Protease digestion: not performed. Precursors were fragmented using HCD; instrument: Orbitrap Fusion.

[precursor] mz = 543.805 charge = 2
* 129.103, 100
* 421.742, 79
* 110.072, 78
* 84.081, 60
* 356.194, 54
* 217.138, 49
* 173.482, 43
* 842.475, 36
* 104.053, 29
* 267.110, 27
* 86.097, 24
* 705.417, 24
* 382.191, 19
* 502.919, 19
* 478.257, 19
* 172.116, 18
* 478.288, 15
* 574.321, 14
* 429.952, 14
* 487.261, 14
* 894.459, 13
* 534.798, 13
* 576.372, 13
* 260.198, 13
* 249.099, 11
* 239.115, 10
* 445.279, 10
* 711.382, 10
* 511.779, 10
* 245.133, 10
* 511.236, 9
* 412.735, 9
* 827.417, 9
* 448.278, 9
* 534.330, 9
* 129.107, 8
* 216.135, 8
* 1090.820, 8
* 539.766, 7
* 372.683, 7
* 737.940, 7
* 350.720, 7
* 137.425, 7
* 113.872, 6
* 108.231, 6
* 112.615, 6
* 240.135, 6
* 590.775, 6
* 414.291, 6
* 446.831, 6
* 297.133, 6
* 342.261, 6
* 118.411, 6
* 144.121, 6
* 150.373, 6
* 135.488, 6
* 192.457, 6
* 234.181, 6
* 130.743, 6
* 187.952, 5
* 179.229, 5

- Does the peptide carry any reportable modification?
  Negative.

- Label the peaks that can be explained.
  {"260.198": "y2", "448.278": "y4", "576.372": "y5", "705.417": "y6", "842.475": "y7", "421.742": "y7^2", "478.288": "y8^2", "245.133": "b2", "382.191": "b3", "511.236": "b4", "827.417": "b7", "478.257": "b8^2", "412.735": "y7-H2O^2", "217.138": "a2", "534.798": "parent-H2O^2", "216.135": "internal SK", "239.115": "internal HE-CO", "249.099": "internal HE-H2O", "267.110": "internal HE", "445.279": "internal KTSK", "84.081": "K-NH3 immonium", "86.097": "L/I immonium", "104.053": "M immonium", "110.072": "H immonium"}

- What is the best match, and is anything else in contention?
    MLHEKTSKL (0.99)

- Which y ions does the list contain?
  y2, y4, y5, y6, y7 and y8.

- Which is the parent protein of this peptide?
  Biogenesis of lysosome-related organelles complex 1 subunit 6 (BLOC1S6, Q9UL45), residues 124 to 132.